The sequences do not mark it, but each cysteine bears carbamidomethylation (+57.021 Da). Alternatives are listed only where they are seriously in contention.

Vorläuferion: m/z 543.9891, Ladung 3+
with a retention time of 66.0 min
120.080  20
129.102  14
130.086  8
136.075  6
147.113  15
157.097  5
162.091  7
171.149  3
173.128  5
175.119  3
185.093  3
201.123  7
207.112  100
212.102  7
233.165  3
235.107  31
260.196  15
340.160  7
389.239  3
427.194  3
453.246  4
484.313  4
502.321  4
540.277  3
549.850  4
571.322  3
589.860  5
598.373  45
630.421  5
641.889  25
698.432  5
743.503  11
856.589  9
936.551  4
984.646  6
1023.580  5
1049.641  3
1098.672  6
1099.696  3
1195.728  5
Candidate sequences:
- SFLSPNQILKLEIK: secure, 99%
PTMs: none | Theoretical neutral mass: 1628.9501 Da | Explained intensity: 87% | Cleavages seen: 12 of 13 | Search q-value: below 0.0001 | Protein match: ATP synthase peripheral stalk subunit OSCP, mitochondrial (Atp5po, Q9DB20) | Protein's organism: Mus musculus | Order not fixed by the main ion series: S1-F2
Labelled peaks: a2 (207.112); y10^2+ (598.373); b2 (235.107); y11^2+ (641.889); immonium F (120.080); y2 (260.196); y1 (147.113); y1-H2O (129.102); y6 (743.503); y7 (856.589); y1-NH3 (130.086); internal PN (212.102); internal LS (201.123); internal PNQ (340.160); y8 (984.646); internal LS-CO (173.128); y10-NH3^2+ (589.860); y12^2+ (698.432); y5 (630.421); internal SP-CO (157.097); internal PNQI (453.246); y9^2+ (549.850); y4 (502.321); y4-H2O (484.313); internal SP (185.093); y3 (389.239); internal SPNQ (427.194)

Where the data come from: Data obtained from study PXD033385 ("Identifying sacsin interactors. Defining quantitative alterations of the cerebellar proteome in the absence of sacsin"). The study covers Homo sapiens and Mus musculus. Cleaved with trypsin. MS2 fragmentation method: HCD.